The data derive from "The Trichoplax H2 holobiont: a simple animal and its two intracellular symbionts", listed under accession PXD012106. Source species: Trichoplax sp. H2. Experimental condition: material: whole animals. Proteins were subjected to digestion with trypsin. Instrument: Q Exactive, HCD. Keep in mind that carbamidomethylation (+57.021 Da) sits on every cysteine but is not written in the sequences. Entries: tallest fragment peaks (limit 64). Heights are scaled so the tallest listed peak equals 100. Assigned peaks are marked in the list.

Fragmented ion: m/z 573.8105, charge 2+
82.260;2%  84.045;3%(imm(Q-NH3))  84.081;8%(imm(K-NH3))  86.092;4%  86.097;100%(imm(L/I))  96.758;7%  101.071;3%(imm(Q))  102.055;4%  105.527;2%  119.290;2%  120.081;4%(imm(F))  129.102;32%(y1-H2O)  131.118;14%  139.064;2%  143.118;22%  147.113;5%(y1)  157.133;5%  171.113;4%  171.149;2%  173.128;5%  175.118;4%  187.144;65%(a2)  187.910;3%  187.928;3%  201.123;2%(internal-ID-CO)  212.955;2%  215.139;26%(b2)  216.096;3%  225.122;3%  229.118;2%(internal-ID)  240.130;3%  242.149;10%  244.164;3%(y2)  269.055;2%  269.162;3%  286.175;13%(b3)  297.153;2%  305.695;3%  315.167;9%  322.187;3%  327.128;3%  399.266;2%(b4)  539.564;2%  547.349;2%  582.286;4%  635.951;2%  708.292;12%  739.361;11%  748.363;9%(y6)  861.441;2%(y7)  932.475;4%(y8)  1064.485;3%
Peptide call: TLAIDFNQPK (firm, 99%)
PTMs: none
Matched intensity: 63%
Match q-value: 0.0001
Measured neutral mass: 1145.606 Da
Residues the ladder does not order: T1-L2, D5-Q8